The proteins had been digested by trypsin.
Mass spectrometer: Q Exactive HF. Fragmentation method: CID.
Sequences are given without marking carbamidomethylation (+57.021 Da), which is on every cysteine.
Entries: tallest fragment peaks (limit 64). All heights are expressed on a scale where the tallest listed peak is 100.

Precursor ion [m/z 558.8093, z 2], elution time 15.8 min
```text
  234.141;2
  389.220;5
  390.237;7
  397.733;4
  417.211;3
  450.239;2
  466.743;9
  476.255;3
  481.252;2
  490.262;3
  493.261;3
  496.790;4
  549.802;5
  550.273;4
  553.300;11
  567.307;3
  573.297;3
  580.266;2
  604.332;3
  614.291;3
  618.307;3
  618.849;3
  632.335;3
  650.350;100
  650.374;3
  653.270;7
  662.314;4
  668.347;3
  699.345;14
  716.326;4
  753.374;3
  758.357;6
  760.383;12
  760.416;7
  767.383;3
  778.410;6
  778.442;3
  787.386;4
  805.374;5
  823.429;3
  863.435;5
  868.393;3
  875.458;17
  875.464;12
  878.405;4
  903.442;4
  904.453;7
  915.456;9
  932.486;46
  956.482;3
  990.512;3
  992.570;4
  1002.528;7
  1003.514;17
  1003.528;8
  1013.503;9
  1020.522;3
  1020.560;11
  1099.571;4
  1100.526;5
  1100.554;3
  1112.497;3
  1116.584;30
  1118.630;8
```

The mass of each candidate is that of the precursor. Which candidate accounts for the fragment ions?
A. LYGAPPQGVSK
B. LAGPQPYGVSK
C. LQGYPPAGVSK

B fits best. Matches among the b and y ions: 3 for A, 9 for B and 4 for C.

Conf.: 99%
What each peak is: 234.141: y2; 390.237: y4; 553.300: y5; 650.350: y6; 778.410: y7; 875.464: y8; 932.486: y9; 466.743: y9++; 1003.514: y10; 632.335: y6-H2O; 915.456: y9-NH3; 493.261: y10-H2O++; 450.239: b5-NH3; 767.383: b8-NH3; 549.802: precursor-H2O++; 417.211: int. PYGV